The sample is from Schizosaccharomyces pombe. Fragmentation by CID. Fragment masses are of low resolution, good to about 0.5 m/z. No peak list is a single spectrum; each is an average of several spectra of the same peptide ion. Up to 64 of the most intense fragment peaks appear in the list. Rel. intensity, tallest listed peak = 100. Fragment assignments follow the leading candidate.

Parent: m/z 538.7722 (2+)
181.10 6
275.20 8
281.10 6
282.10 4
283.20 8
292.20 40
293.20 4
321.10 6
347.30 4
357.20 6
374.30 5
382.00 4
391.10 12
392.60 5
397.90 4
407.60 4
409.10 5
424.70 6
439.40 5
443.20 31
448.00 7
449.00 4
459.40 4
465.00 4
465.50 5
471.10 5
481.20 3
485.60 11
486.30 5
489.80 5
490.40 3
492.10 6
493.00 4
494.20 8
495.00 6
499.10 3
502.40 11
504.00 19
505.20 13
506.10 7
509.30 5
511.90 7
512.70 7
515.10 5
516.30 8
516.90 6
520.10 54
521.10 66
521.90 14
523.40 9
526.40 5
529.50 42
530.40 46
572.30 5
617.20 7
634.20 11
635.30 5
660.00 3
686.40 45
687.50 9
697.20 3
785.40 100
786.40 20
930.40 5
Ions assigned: 443.20 (y4+), 572.30 (y5+), 686.40 (y6+), 785.40 (y7+), 292.20 (b2+), 391.10 (b3+), 634.20 (b5+), 930.40 (b8+), 275.20 (b2-NH3+), 617.20 (b5-NH3+), 529.50 (prec-H2O++), 635.30 (b5+ isotope), 687.50 (y6+ isotope), 786.40 (y7+ isotope)
Best hit: YQVNEPQAK (0.99)
Modifications: none
Elemental formula: C47H73N13O16
Calculated mass: 1075.5298 Da
Share of listed intensity explained: 43%
Protein: Helicase sen1 (sen1, Q92355)
Location: 1128-1136
Organism: Schizosaccharomyces pombe
Order taken from the database: Y1-Q2, P6-A8